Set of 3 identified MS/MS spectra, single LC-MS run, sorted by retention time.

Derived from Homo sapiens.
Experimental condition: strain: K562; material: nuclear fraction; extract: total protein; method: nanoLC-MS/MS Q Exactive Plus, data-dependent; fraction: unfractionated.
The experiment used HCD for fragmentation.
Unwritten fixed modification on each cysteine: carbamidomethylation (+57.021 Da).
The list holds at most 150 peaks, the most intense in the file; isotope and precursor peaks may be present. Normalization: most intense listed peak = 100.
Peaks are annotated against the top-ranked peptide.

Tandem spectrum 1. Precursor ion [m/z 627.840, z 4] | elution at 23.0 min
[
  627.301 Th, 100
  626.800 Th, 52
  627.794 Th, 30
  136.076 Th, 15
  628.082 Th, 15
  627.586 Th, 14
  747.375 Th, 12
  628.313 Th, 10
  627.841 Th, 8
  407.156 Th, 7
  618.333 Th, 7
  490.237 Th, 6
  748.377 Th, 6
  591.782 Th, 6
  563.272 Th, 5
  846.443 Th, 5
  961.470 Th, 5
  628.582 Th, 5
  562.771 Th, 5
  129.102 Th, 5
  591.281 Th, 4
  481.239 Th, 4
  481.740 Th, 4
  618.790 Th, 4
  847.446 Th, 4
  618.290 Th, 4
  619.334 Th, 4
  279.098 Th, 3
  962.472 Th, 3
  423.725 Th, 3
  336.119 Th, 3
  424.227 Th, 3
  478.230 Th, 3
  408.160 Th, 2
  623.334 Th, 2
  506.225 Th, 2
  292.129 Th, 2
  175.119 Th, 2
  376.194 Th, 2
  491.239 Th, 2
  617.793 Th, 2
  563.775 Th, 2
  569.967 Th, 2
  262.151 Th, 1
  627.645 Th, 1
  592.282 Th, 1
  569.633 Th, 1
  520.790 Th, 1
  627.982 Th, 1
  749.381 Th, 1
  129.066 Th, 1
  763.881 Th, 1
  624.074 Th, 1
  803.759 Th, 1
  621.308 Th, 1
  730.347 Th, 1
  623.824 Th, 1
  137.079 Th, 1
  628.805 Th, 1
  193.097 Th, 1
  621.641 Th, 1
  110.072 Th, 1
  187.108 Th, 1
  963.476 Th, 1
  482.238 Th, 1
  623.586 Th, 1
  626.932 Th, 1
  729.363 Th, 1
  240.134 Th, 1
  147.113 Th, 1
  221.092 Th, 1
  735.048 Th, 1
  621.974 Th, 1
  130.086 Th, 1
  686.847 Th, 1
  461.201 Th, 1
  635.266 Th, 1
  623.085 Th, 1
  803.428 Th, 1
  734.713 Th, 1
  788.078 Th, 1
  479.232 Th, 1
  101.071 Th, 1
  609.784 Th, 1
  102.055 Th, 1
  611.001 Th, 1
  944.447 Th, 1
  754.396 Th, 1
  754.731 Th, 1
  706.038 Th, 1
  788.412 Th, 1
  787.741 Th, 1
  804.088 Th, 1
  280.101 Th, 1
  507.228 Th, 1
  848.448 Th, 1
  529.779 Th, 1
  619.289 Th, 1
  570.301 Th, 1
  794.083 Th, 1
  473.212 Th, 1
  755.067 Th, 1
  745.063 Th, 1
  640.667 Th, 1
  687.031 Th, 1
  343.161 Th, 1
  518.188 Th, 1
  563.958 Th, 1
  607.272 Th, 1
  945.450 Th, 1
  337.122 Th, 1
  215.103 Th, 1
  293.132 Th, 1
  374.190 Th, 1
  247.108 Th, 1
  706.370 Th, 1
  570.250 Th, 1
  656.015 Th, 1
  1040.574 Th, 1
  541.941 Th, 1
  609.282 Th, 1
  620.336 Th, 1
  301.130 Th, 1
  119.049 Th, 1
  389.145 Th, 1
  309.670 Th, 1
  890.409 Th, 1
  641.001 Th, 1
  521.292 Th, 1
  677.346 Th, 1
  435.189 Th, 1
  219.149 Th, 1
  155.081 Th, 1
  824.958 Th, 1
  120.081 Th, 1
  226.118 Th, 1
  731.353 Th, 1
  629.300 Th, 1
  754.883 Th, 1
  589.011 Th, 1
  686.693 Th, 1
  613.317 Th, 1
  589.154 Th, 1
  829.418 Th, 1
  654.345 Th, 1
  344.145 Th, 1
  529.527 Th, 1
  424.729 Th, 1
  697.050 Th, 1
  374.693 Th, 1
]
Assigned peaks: y1 +R = 175.119; y2 +S = 262.151; y3 +N = 376.194; y5 +KN = 618.333; y5++ = 309.670; y6 +E = 747.375; y6++ = 374.190; y7 +V = 846.443; y7++ = 423.725; y8 +D = 961.470; y8++ = 481.239; y9++ +Y = 562.771; y10++ +G = 591.281; y16+++ = 569.633; b4 = 490.237; y4-NH3 = 473.212; y6-H2O = 729.363; y6-NH3 = 730.347; y7-NH3 = 829.418; y8-NH3 = 944.447; y11-H2O++ = 617.793; y11-NH3++ = 618.290; parent-H2O++++ = 623.334; parent-NH3++++ = 623.586; parent++++ = 627.841; int(AG-CO) = 101.071; int(AG) = 129.066; int(DV-CO) = 187.108; int(GY-CO) = 193.097; int(DV) = 215.103; int(GY) = 221.092; int(YD) = 279.098; int(AGY) = 292.129; int(GYD) = 336.119; int(DVE) = 344.145; int(AGYD) = 407.156; int(GYDV) = 435.189; E immonium = 102.055; Y immonium = 136.076; Y immonium isotope = 137.079; int(YD) isotope = 280.101; int(AGY) isotope = 293.132; int(GYD) isotope = 337.122; y6++ isotope = 374.693; int(AGYD) isotope = 408.160; y7++ isotope = 424.227; y7++ 2nd isotope = 424.729; y8++ isotope = 481.740; y8++ 2nd isotope = 482.238; b4 isotope = 491.239; y9++ isotope = 563.272; y9++ 2nd isotope = 563.775; y16+++ isotope = 569.967; y16+++ 2nd isotope = 570.301; y10++ isotope = 591.782; y10++ 2nd isotope = 592.282; y11-NH3++ isotope = 618.790; y11-NH3++ 2nd isotope = 619.289; y5 isotope = 619.334; y5 2nd isotope = 620.336; y6-NH3 isotope = 731.353; y6 isotope = 748.377; y6 2nd isotope = 749.381; y7 isotope = 847.446; y7 2nd isotope = 848.448; y8-NH3 isotope = 945.450; y8 isotope = 962.472; y8 2nd isotope = 963.476
Proposed peptide: [Carbamyl]-M[Oxidation]SLVALKKALAAAGYDVEKNNSR [99%]

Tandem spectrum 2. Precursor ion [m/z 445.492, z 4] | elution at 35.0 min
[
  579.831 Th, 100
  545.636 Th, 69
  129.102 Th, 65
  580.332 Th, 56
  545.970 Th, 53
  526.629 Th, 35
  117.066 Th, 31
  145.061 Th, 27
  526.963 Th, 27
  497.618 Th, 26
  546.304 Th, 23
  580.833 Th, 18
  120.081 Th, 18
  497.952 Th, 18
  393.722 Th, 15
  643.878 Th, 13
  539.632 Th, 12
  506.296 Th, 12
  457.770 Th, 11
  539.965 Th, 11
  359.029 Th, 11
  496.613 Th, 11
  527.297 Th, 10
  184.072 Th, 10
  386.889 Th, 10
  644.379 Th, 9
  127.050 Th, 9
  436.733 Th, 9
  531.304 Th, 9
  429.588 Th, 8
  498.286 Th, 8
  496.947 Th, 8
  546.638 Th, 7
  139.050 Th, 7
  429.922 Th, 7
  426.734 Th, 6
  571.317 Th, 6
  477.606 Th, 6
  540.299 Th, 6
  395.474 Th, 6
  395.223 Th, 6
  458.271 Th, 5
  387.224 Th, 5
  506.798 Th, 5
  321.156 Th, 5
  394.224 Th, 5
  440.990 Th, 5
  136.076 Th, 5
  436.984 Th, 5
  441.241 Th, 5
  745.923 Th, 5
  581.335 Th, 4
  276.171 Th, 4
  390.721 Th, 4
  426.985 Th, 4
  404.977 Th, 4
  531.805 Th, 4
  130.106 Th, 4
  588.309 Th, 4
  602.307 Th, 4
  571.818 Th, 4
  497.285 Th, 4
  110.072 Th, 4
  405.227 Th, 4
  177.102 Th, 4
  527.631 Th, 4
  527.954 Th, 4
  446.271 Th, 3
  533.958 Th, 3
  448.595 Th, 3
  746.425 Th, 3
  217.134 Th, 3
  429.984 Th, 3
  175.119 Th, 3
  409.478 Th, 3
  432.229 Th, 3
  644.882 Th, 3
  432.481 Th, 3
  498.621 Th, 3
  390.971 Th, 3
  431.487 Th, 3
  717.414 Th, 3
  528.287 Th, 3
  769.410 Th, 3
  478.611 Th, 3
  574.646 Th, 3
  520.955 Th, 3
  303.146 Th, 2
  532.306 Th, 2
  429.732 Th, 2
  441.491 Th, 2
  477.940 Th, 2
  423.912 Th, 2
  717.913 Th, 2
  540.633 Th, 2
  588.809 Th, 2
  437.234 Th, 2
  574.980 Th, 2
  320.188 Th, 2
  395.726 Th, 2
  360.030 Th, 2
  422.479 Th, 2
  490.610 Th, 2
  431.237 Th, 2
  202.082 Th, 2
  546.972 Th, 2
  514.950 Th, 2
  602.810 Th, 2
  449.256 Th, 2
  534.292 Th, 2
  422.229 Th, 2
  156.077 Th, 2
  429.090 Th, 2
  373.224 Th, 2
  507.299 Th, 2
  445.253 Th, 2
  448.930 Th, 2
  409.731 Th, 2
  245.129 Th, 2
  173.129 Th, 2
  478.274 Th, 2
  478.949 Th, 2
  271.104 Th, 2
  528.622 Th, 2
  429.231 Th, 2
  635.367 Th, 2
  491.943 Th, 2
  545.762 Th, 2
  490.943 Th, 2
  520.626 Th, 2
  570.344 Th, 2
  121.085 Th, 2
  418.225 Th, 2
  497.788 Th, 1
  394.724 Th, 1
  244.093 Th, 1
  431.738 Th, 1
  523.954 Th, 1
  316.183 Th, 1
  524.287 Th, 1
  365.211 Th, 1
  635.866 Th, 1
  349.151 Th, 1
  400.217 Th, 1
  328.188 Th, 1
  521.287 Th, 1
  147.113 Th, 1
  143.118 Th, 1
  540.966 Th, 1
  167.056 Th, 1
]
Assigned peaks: y6++ = 365.211; y7++ +G = 393.722; y8++ +K = 457.770; y9++ +F = 531.304; y10++ +P = 579.831; y10+++ = 386.889; y11++ +K = 643.878; y11+++ = 429.588; y12++ +F = 717.414; y13++ +G = 745.923; y13+++ = 497.618; y14+++ +S = 526.629; y14++++ = 395.223; y15+++ +G = 545.636; y15++++ = 409.478; y16+++ +S = 574.646; y16++++ = 431.237; b2 +GS = 145.061; b3 +G = 202.082; y5-NH3++ = 328.188; y7-NH3 = 769.410; y8-NH3++ = 449.256; y10-NH3++ = 571.317; y11-NH3++ = 635.367; b2-H2O = 127.050; b3-H2O = 184.072; b4-H2O = 271.104; a2 = 117.066; parent-H2O++++ = 440.990; int(PF-CO) = 217.134; int(PF) = 245.129; int(FK) = 276.171; int(GSGF) = 349.151; int(FKP) = 373.224; F immonium = 120.081; F immonium isotope = 121.085; y10+++ isotope = 387.224; y7++ isotope = 394.224; y7++ 2nd isotope = 394.724; y14++++ isotope = 395.474; y14++++ 2nd isotope = 395.726; y15++++ isotope = 409.731; y11+++ isotope = 429.922; y16++++ isotope = 431.487; y16++++ 2nd isotope = 431.738; parent-H2O++++ isotope = 441.241; parent-H2O++++ 2nd isotope = 441.491; y8++ isotope = 458.271; y13+++ isotope = 497.952; y13+++ 2nd isotope = 498.286; y13+++ 3rd isotope = 498.621; y14+++ isotope = 526.963; y14+++ 2nd isotope = 527.297; y14+++ 3rd isotope = 527.631; y9++ isotope = 531.805; y9++ 2nd isotope = 532.306; y15+++ isotope = 545.970; y15+++ 2nd isotope = 546.304; y15+++ 3rd isotope = 546.638; y10-NH3++ isotope = 571.818; y16+++ isotope = 574.980; y10++ isotope = 580.332; y10++ 2nd isotope = 580.833; y10++ 3rd isotope = 581.335; y11-NH3++ isotope = 635.866; y11++ isotope = 644.379; y11++ 2nd isotope = 644.882; y12++ isotope = 717.913; y13++ isotope = 746.425
Proposed peptide: GSGSGFKPFKGGPPRRF [99%]

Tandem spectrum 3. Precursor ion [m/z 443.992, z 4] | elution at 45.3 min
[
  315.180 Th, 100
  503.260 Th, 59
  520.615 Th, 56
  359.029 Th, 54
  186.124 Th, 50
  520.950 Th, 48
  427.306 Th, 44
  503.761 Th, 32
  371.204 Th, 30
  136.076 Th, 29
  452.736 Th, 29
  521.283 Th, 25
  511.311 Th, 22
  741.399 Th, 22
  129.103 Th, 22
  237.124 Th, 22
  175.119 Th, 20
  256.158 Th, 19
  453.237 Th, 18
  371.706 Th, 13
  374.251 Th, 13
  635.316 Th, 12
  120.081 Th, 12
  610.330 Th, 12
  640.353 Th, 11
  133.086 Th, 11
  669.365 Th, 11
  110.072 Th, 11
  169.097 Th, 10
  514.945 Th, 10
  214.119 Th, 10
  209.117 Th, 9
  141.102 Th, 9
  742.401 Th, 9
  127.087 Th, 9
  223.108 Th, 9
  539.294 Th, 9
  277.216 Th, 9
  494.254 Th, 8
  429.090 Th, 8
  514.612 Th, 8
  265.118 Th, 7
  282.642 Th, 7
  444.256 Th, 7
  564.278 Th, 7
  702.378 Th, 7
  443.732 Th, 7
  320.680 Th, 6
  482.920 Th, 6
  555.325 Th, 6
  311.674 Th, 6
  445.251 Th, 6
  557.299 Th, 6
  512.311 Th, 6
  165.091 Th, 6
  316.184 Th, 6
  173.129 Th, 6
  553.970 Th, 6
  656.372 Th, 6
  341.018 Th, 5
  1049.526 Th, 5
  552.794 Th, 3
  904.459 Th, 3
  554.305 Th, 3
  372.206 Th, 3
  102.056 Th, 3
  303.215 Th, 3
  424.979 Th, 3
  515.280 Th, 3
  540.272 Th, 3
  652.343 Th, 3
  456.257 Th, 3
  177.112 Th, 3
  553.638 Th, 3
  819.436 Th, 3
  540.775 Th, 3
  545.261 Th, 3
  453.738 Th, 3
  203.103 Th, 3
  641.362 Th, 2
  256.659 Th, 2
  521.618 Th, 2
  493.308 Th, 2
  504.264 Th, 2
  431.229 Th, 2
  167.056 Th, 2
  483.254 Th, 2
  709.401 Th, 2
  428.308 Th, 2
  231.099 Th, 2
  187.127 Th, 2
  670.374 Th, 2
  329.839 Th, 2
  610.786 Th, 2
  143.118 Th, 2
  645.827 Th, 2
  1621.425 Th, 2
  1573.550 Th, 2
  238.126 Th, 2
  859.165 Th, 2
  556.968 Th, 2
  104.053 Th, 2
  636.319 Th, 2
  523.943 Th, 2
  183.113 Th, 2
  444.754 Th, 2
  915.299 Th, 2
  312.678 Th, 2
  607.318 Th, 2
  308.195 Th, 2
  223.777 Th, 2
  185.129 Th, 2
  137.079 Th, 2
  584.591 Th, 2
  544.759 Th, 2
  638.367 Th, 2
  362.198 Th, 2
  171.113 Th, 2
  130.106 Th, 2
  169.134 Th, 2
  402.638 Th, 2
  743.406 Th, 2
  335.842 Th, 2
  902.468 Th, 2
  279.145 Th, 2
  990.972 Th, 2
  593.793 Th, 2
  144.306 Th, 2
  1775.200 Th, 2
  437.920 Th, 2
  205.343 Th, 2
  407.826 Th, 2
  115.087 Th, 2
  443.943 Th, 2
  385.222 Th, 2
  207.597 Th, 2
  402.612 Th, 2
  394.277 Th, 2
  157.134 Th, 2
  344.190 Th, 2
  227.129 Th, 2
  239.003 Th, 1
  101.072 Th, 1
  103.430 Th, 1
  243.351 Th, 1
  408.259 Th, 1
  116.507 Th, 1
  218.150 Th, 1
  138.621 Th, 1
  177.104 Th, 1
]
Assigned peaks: y1 +R = 175.119; y2 +K = 303.215; y3 +A = 374.251; y4 +H = 511.311; y4++ = 256.158; y5 +E = 640.353; y5++ = 320.680; y6 +T = 741.399; y6++ = 371.204; y7 +Y = 904.459; y7++ = 452.736; y8++ +T = 503.260; y8+++ = 335.842; y9++ +V = 552.794; y11++ +DA = 645.827; y12+++ +R = 482.920; y13+++ +I = 520.615; y14+++ +V = 553.638; b2 +NV = 214.119; b6 = 669.365; y5-H2O++ = 311.674; y6-H2O++ = 362.198; y8-H2O++ = 494.254; b6-NH3 = 652.343; a2 = 186.124; int(AV-CO) = 143.118; int(AV) = 171.113; int(TE-CO) = 203.103; int(TE) = 231.099; int(TY-CO) = 237.124; int(TY) = 265.118; int(IRD) = 385.222; int(IRDA) = 456.257; E immonium = 102.056; H immonium = 110.072; Y immonium = 136.076; Y immonium isotope = 137.079; a2 isotope = 187.127; int(TY-CO) isotope = 238.126; y4++ isotope = 256.659; y6++ isotope = 371.706; y6++ 2nd isotope = 372.206; y7++ isotope = 453.237; y7++ 2nd isotope = 453.738; y12+++ isotope = 483.254; y8++ isotope = 503.761; y8++ 2nd isotope = 504.264; y4 isotope = 512.311; y13+++ isotope = 520.950; y13+++ 2nd isotope = 521.283; y13+++ 3rd isotope = 521.618; y14+++ isotope = 553.970; y14+++ 2nd isotope = 554.305; y5 isotope = 641.362; b6 isotope = 670.374; y6 isotope = 742.401; y6 2nd isotope = 743.406
Proposed peptide: NVIRDAVTYTEHAKR [99%]